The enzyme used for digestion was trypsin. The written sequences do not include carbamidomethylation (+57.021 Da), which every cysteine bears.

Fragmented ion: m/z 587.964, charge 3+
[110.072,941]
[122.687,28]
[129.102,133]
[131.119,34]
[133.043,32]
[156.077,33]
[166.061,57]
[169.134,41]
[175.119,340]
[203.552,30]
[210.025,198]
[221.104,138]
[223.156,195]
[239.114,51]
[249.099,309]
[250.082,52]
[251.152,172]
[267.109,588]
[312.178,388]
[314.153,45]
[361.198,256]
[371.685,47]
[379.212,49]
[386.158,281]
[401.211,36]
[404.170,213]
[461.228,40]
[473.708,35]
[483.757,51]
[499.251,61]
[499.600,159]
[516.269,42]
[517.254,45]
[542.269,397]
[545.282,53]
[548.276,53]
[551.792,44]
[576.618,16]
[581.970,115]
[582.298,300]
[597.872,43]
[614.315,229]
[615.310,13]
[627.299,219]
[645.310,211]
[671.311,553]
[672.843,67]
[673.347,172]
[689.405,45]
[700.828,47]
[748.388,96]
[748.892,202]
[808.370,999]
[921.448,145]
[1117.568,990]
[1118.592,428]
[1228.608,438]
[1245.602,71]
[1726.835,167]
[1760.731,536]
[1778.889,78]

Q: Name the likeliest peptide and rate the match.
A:
  EHHIQPIVHETEHR (very likely)
  EHHIQPVIHETEHR (long shot)
The order of two neighbouring residues is in doubt.

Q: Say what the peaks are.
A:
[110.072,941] immonium H
[122.687,28] ?
[129.102,133] ?
[131.119,34] ?
[133.043,32] ?
[156.077,33] ?
[166.061,57] ?
[169.134,41] ?
[175.119,340] y1
[203.552,30] ?
[210.025,198] ?
[221.104,138] ?
[223.156,195] HI-CO internal
[239.114,51] a2
[249.099,309] b2-H2O
[250.082,52] ?
[251.152,172] HI internal
[267.109,588] b2
[312.178,388] y2
[314.153,45] b5-H2O++
[361.198,256] ?
[371.685,47] b6++
[379.212,49] HIQ internal
[386.158,281] b3-H2O
[401.211,36] ?
[404.170,213] b3
[461.228,40] ?
[473.708,35] ?
[483.757,51] ?
[499.251,61] ?
[499.600,159] ?
[516.269,42] HHIQ internal
[517.254,45] b4
[542.269,397] y4
[545.282,53] ?
[548.276,53] ?
[551.792,44] ?
[576.618,16] ?
[581.970,115] ?
[582.298,300] ?
[597.872,43] ?
[614.315,229] y10-H2O++
[615.310,13] ?
[627.299,219] b5-H2O
[645.310,211] b5
[671.311,553] y5
[672.843,67] ?
[673.347,172] ?
[689.405,45] ?
[700.828,47] ?
[748.388,96] y12++
[748.892,202] ?
[808.370,999] y6
[921.448,145] ?
[1117.568,990] y9
[1118.592,428] ?
[1228.608,438] y10-NH3
[1245.602,71] ?
[1726.835,167] ?
[1760.731,536] ?
[1778.889,78] ?

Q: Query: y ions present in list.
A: y1, y2, y4, y5, y6, y9 and y12.

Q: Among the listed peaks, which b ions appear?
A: b2, b3, b4, b5 and b6.